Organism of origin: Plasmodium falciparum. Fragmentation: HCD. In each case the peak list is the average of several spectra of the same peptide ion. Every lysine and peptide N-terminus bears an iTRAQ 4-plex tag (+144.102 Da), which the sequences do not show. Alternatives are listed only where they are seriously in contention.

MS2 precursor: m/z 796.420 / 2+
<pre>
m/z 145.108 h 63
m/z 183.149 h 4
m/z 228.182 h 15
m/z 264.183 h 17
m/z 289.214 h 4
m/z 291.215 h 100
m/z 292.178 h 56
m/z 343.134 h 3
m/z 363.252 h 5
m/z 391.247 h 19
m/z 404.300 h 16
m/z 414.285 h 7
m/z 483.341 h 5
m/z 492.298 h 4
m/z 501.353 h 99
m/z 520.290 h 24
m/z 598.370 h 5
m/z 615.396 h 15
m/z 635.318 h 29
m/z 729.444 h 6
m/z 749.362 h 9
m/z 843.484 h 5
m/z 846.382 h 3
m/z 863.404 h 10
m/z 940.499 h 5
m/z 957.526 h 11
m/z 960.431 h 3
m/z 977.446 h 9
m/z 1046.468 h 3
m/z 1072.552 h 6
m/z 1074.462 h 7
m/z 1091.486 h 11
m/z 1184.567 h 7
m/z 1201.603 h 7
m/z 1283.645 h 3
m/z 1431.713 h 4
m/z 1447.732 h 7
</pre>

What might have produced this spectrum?
FVEDNNNNPLK [99%]

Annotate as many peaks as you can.
145.108 = cleaved tag; 264.183 = a1; 291.215 = y1; 292.178 = b1; 343.134 = NNN internal; 363.252 = a2; 391.247 = b2; 404.300 = y2; 483.341 = y3-H2O; 492.298 = a3; 501.353 = y3; 520.290 = b3; 598.370 = y4-NH3; 615.396 = y4; 635.318 = b4; 729.444 = y5; 749.362 = b5; 843.484 = y6; 846.382 = b6-NH3; 863.404 = b6; 940.499 = y7-NH3; 957.526 = y7; 977.446 = b7; 1072.552 = y8; 1074.462 = b8-NH3; 1091.486 = b8; 1184.567 = y9-NH3; 1201.603 = y9

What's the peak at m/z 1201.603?
At m/z 1201.603 the ion is y9, which denotes the last 9 residues (EDNNNNPLK), charge 1+.